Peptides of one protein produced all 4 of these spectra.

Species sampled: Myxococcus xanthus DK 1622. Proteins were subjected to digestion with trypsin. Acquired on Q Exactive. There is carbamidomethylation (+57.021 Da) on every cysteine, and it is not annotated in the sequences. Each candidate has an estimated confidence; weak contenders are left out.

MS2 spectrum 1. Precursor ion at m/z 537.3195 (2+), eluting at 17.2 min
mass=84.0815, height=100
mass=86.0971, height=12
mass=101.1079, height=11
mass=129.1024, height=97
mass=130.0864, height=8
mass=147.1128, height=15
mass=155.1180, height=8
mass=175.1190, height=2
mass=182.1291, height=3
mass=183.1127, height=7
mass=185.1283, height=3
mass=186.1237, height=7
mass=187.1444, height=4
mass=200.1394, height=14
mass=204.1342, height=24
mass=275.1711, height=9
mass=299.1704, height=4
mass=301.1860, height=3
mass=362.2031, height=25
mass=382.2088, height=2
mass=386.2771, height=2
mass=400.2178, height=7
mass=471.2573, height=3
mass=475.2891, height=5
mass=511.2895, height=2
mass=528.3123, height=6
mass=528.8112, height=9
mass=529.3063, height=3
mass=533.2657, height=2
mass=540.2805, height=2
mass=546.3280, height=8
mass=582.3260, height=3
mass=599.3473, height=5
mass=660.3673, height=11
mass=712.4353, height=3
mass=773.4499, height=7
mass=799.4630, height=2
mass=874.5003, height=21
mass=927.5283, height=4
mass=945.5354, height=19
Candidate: KATLNAISAGK (prob. 99%)
Identified fragments: {"84.0815": "K-NH3 immonium", "86.0971": "L/I immonium", "101.1079": "a1", "129.1024": "y1-H2O", "130.0864": "y1-NH3", "147.1128": "y1", "182.1291": "b2-H2O", "183.1127": "b2-NH3", "185.1283": "int(AI)", "186.1237": "y2-H2O", "200.1394": "b2", "204.1342": "y2", "275.1711": "y3", "299.1704": "int(LNA)", "301.1860": "b3", "362.2031": "y4", "400.2178": "int(ATLN)", "475.2891": "y5", "511.2895": "b5-NH3", "528.3123": "b5", "528.8112": "prec-NH3 2+", "546.3280": "y6", "582.3260": "b6-NH3", "599.3473": "b6", "660.3673": "y7", "712.4353": "b7", "773.4499": "y8", "799.4630": "b8", "874.5003": "y9", "927.5283": "b10", "945.5354": "y10"}

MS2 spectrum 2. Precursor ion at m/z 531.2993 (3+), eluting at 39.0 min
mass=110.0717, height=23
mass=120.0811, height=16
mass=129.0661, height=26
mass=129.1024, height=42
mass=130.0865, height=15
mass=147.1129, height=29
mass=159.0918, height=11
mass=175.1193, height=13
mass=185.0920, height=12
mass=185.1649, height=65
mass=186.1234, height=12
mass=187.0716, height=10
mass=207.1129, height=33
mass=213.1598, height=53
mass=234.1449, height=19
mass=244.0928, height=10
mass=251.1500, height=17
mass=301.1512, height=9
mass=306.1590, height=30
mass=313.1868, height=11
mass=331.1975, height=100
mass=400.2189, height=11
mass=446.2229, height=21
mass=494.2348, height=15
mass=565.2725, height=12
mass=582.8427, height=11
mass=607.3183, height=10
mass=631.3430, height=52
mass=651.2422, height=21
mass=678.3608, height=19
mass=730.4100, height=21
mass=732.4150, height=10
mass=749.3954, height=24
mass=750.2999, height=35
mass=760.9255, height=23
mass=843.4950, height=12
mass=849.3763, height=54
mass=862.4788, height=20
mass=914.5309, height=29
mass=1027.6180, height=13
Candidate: AGGELHIALVGKDPSK (prob. 99%)
Identified fragments: {"110.0717": "H immonium", "129.0661": "b2", "129.1024": "y1-H2O", "130.0865": "y1-NH3", "147.1129": "y1", "185.0920": "int(PS)", "185.1649": "int(LV-CO)", "186.1234": "int(GK)", "187.0716": "int(GE)", "213.1598": "int(LV)", "234.1449": "y2", "244.0928": "int(GGE)", "251.1500": "int(LH)", "301.1512": "int(GKD)", "313.1868": "y3-H2O", "331.1975": "y3", "400.2189": "int(VGKD)", "446.2229": "y4", "565.2725": "b6", "582.8427": "y11 2+", "631.3430": "y6", "678.3608": "b7", "730.4100": "y7", "732.4150": "y14 2+", "749.3954": "b8", "760.9255": "y15 2+", "843.4950": "y8", "862.4788": "b9", "914.5309": "y9", "1027.6180": "y10"}

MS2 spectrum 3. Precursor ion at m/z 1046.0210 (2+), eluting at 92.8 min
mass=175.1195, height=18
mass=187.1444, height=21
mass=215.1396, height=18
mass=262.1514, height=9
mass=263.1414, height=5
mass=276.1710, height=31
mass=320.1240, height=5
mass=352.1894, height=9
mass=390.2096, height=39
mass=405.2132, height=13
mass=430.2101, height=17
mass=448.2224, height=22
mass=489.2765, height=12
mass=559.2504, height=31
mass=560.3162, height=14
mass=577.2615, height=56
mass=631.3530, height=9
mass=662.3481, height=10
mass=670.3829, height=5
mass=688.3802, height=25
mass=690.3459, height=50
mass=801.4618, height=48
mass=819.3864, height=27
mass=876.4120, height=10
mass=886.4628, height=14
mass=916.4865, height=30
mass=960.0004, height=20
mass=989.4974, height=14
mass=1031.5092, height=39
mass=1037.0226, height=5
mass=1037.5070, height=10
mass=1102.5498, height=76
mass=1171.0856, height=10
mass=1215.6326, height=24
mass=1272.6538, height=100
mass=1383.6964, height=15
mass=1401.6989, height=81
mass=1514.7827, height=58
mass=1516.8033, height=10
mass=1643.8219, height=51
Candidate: GDFKEIEGLADDLGAAVGASR (prob. 99%)
Identified fragments: {"175.1195": "y1", "262.1514": "y2", "276.1710": "int(FK)", "320.1240": "b3", "390.2096": "y4", "405.2132": "int(FKE)", "430.2101": "b4-H2O", "448.2224": "b4", "489.2765": "y5", "559.2504": "b5-H2O", "560.3162": "y6", "577.2615": "b5", "631.3530": "y7", "662.3481": "a6", "688.3802": "y8", "690.3459": "b6", "801.4618": "y9", "819.3864": "b7", "876.4120": "b8", "886.4628": "y18 2+", "916.4865": "y10", "960.0004": "y19 2+", "989.4974": "b9", "1031.5092": "y11", "1037.0226": "prec-H2O 2+", "1037.5070": "prec-NH3 2+", "1102.5498": "y12", "1215.6326": "y13", "1272.6538": "y14", "1383.6964": "y15-H2O", "1401.6989": "y15", "1514.7827": "y16", "1643.8219": "y17"}

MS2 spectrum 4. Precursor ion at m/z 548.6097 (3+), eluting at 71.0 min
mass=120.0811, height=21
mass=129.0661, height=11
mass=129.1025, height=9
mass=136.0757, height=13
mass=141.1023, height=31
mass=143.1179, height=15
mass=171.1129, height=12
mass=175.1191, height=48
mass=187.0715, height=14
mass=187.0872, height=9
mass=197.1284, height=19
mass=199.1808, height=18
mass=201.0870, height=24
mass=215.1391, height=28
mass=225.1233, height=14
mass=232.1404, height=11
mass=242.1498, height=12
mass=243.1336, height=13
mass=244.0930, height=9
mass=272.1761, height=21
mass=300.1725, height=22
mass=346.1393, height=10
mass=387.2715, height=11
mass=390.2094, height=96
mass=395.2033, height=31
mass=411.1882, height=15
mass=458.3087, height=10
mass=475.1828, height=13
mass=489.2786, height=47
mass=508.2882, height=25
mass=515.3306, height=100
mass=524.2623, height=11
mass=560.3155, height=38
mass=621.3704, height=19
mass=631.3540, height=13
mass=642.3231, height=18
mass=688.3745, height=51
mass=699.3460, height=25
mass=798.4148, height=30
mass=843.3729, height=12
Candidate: EIEGLADDLGAAVGASR (prob. 90%)
Identified fragments: {"129.0661": "int(GA)", "143.1179": "int(GL-CO)", "171.1129": "int(GL)", "175.1191": "y1", "187.0715": "int(EG)", "215.1391": "a2", "225.1233": "b2-H2O", "242.1498": "int(GLA)", "243.1336": "b2", "390.2094": "y4", "411.1882": "b4-H2O", "489.2786": "y5", "560.3155": "y6", "631.3540": "y7", "688.3745": "y8", "843.3729": "b8"}

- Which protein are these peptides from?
  Electron transfer flavoprotein subunit alpha (etfA, Q1CZW7).

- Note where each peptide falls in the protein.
  KATLNAISAGK (18-28), AGGELHIALVGKDPSK (34-49), GDFKEIEGLADDLGAAVGASR (216-236), EIEGLADDLGAAVGASR (220-236).

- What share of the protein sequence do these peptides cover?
  48/321 residues (15%).